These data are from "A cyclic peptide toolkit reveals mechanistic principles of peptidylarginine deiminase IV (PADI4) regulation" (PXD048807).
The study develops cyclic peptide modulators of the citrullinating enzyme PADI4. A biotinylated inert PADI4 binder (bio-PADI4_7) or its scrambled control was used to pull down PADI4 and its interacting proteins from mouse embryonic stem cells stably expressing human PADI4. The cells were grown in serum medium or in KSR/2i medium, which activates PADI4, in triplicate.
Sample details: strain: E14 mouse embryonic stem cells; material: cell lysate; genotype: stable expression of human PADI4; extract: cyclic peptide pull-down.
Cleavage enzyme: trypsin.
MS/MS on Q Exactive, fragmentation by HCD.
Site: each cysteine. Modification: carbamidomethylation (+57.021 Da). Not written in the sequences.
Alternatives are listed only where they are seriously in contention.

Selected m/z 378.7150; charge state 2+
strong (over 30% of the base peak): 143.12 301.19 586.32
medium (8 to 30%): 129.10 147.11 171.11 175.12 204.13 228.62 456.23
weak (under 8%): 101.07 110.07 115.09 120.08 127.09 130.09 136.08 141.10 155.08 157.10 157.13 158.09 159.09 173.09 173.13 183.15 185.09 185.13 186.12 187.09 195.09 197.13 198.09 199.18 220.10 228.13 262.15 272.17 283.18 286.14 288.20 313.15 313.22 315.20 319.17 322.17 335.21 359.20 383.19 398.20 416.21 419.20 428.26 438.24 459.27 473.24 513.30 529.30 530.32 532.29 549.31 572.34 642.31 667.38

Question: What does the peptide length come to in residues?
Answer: Peptide length = 8 residues.

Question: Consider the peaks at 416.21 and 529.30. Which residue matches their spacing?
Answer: The gap is 113.09, which matches leucine or isoleucine (L/I), residue mass 113.08.

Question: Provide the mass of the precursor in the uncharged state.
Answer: In daltons, 755.415, from (m/z − 1.00728) × 2.

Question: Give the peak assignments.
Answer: 147.11 = y_1 +K, 204.13 = y_2 +G, 301.19 = y_3 +P, 416.21 = y_4 +D, 529.30 = y_5 +L, 586.32 = y_6 +G, 171.11 = b_2 +GL, 228.13 = b_3 +G, 129.10 = y_1-H2O, 130.09 = y_1-NH3, 186.12 = y_2-H2O, 283.18 = y_3-H2O, 398.20 = y_4-H2O, 438.24 = b_5-H2O, 143.12 = a_2, 127.09 = PG-CO internal, 155.08 = PG internal, 286.14 = GLD internal, 383.19 = GLDP internal

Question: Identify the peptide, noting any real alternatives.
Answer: GLGLDPGK, firm

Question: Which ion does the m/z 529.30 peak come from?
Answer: The ion at m/z 529.30 is y_5, corresponding to the last 5 residues (LDPGK), charge 1+.

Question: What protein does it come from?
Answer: DNA mismatch repair protein Msh2 (Msh2, P43247), residues 502 to 509.

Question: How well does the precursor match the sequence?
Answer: Computed m/z 378.7162, giving -3.0 ppm error.